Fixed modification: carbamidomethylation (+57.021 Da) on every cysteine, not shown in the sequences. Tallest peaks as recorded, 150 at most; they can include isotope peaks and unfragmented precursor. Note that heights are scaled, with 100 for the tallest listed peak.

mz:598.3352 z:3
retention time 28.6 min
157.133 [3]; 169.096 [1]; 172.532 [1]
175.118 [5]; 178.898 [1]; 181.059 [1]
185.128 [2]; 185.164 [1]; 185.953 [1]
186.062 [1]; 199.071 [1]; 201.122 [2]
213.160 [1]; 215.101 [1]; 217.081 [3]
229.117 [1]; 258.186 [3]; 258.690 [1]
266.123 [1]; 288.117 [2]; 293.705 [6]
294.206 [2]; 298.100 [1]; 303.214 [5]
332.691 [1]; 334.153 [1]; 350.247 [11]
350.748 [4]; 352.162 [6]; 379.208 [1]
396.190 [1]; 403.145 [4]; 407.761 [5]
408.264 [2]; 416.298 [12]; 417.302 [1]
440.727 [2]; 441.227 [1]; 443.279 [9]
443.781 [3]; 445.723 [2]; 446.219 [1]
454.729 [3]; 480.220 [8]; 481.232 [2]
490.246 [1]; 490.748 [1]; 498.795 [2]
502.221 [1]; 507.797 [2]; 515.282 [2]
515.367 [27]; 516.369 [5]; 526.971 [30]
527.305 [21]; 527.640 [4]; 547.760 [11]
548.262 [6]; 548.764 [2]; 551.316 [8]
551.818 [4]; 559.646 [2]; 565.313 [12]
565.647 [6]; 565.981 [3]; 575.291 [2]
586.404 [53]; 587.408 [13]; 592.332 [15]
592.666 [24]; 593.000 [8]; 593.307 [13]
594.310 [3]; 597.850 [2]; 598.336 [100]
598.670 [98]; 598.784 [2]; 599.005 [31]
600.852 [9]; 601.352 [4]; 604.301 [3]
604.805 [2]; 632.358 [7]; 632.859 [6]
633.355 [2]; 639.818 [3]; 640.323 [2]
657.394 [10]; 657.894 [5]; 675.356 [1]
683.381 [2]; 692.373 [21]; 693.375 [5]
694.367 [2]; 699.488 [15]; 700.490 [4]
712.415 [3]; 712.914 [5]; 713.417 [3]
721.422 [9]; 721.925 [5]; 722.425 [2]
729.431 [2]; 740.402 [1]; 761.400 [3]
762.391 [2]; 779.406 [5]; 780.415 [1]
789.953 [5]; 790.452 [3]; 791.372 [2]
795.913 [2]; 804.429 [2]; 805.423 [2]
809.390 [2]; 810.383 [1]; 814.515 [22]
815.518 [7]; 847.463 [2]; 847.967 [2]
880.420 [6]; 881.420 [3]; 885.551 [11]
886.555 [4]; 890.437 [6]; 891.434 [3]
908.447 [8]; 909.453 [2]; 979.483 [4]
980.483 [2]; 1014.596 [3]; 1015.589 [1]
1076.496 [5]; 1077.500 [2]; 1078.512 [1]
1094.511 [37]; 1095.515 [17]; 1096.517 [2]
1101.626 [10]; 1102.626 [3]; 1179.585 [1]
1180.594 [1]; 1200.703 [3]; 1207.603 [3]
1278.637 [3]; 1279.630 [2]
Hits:
  VDHQLVSEADIAVLKR 0.99
Elemental formula: C78H133N23O25
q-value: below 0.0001
Protein match: Catalase-peroxidase (katG, A0A0D8FQQ1)
Protein positions: 438-453
Precursor neutral mass: 1791.984 Da
Ions assigned: internal IA-CO (157.133), y1 (175.118), internal IA (185.128), internal LV-CO (185.164), internal SE-H2O (199.071), internal DI-CO (201.122), internal LV (213.160), b2 (215.101), internal SE (217.081), internal DI (229.117), y4^2 (258.186), y4^2+i (258.690), internal HQ (266.123), internal SEA (288.117), y5^2 (293.705), y5^2+i (294.206), y2 (303.214), b3-H2O (334.153), y6^2 (350.247), y6^2+i (350.748), b3 (352.162), internal HQL (379.208), internal SEAD (403.145), y7^2 (407.761), y7^2+i (408.264), y3 (416.298), y3+i (417.302), y8^2 (443.279), y8^2+i (443.781), b8-H2O^2 (445.723), b8-NH3^2 (446.219), b8^2 (454.729), b4 (480.220), b9^2 (490.246), b9^2+i (490.748), y9-H2O^2 (498.795), y9^2 (507.797), y4 (515.367), y4+i (516.369), y14^3 (526.971), y14^3+i (527.305), y14^3+2i (527.640), b10^2 (547.760), b10^2+i (548.262), b10^2+2i (548.764), y10^2 (551.316), y10^2+i (551.818), a5 (565.313), b5-H2O (575.291), y5 (586.404), y5+i (587.408), precursor-H2O^3 (592.332), precursor-NH3^3 (592.666), precursor-NH3^3+i (593.000), b5 (593.307), b5+i (594.310), precursor^3 (598.336), precursor^3+i (598.670), precursor^3+2i (599.005), y11^2 (600.852), y11^2+i (601.352), b11^2 (604.301), b11^2+i (604.805), b12^2 (639.818), b12^2+i (640.323), y12^2 (657.394), y12^2+i (657.894), b6 (692.373), b6+i (693.375), y6 (699.488), y6+i (700.490), y13-H2O^2 (712.415), y13-NH3^2 (712.914), y13-NH3^2+i (713.417), y13^2 (721.422), y13^2+i (721.925), y13^2+2i (722.425), b7-H2O (761.400), b7 (779.406), b7+i (780.415), y14^2 (789.953), y14^2+i (790.452), y7 (814.515), y7+i (815.518), y15^2 (847.463), y15^2+i (847.967), y8 (885.551), y8+i (886.555), b8-H2O (890.437), b8-H2O+i (891.434), b8 (908.447), b8+i (909.453), b9 (979.483), b9+i (980.483), y9 (1014.596), b10-H2O (1076.496), b10-H2O+i (1077.500), b10-H2O+2i (1078.512), b10 (1094.511), b10+i (1095.515), b10+2i (1096.517), y10 (1101.626), y10+i (1102.626), y11 (1200.703), b11 (1207.603), b12 (1278.637), b12+i (1279.630)

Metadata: The sample was sourced from Ferrimicrobium acidiphilum DSM 19497. Sample details: strain: DSM 19497; material: cells. Cleavage enzyme: trypsin. Fragmentation by HCD; spectra measured on Orbitrap Fusion.